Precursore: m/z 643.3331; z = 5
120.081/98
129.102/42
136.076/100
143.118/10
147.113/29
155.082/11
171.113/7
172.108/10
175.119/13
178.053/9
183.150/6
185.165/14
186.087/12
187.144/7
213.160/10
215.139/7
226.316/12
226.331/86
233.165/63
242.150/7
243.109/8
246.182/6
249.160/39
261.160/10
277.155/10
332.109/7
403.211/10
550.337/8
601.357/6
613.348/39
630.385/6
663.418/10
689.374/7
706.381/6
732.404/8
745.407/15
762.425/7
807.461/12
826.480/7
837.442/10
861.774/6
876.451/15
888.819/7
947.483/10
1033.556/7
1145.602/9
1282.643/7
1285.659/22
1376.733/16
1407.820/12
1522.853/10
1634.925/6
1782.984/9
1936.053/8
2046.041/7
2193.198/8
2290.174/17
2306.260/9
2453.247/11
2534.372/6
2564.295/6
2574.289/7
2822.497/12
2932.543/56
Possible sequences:
1) YLGQGLQYGSFTDLRHPTDLLSHPLPMR (90%)
Modified residues: none
Share of listed intensity explained: 38%
Bonds covered: 9 of 27
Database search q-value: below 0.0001
Observed mass: 3211.629 Da
Stretches of unproven order: Y1-L2, G3-Q7, G9-D13, L14-H16, P17-L21, S22-H23, P24-L25, P26-M27
Fragment annotation:
| m/z | ion |
|---|---|
| 175.119 | y1 +R |
| 403.211 | y3 +PM |
| 613.348 | y5 +PL |
| 837.442 | y7 +SH |
| 1376.733 | y12 |
| 1782.984 | y15 +LRH |
| 2290.174 | y20 |
| 1145.602 | y20(2+) |
| 2453.247 | y21 +Y |
| 277.155 | b2 +YL |
| 2564.295 | y22-NH3 |
| 1282.643 | y22-NH3(2+) |
| 249.160 | a2 |
| 243.109 | internal GQG |
| 120.081 | immonium F |
| 136.076 | immonium Y |

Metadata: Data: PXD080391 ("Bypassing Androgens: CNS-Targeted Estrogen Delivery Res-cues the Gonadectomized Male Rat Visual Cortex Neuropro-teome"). Sample organism: Rattus norvegicus. Conditions of this sample: strain: Brown Norway; material: visual cortex. Proteolysis: trypsin. Acquired on Orbitrap Exploris 480.